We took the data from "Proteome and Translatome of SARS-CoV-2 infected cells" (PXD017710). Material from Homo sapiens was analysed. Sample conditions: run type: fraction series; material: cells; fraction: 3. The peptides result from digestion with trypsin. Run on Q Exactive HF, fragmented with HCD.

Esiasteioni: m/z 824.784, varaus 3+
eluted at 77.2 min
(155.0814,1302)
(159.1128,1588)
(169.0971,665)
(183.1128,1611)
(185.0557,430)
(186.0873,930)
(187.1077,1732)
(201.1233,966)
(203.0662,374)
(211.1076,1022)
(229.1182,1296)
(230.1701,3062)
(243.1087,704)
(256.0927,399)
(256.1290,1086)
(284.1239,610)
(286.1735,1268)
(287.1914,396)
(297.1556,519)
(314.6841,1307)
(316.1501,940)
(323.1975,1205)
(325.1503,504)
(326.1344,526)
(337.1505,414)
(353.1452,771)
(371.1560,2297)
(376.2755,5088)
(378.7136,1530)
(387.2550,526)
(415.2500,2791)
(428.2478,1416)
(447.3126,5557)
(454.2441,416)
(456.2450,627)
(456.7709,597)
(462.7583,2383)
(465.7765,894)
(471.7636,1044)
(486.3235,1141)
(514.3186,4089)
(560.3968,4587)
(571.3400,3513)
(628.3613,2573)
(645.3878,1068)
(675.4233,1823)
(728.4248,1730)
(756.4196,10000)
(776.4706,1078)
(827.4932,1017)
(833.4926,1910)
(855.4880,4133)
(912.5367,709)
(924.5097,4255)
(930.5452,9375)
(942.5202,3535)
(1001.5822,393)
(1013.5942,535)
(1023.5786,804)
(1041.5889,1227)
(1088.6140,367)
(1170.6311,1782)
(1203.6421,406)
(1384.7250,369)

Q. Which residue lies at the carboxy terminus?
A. That is lysine (K).

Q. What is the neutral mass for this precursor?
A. Multiplying (m/z − 1.00728) by 3 gives a neutral mass of 2471.330 Da.

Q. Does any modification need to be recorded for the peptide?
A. Yes: a TMT 6/10/11-plex tag on the N-terminus and a TMT 6/10/11-plex tag on K21.

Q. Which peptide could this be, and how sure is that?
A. (+229.16)-GQVGGQVSVEVDSAPGTDLAK(+229.16)
Chance of being right: 0.99

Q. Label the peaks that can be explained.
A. 756.42: b6+; 930.55: y7+; 447.31: y2+; 376.28: y1+; 560.40: y3+; 924.51: b8-H2O+; 855.49: b7+; 514.32: b3+; 942.52: b8+; 571.34: b4+; 230.17: intact tag; 415.25: b2+; 628.36: b5+; 371.16: int. DSAP; 833.49: y6+; 675.42: y4+; 1170.63: b10+; 187.11: int. VS; 728.42: a6+; 159.11: int. VS-CO; 155.08: int. PG; 229.12: int. VE; 286.17: int. VSV; 1041.59: b9+; 486.32: a3+; 256.13: int. SAP; 776.47: y5+; 211.11: int. VE-H2O; 827.49: a7+; 201.12: int. VE-CO; 316.15: int. SVE; 186.09: int. GQ; 465.78: y7++; 1023.58: b9-H2O+; 912.54: y7-H2O+; 243.11: int. GGQ; 169.10: int. AP; 456.77: y7-H2O++; 1013.59: a9+; 387.26: a2+; 185.06: int. DS-H2O; 1203.64: y10+; 287.19: b1+; 1001.58: y8+; 203.07: int. DS; 1384.73: b12+; 1088.61: y9+

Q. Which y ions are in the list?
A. y1, y2, y3, y4, y5, y6, y7, y8, y9 and y10.

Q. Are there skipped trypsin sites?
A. No missed sites.

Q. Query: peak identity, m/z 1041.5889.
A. The peak at m/z 1041.5889 comes from b9+, that is, the first 9 residues (GQVGGQVSV), charge 1+.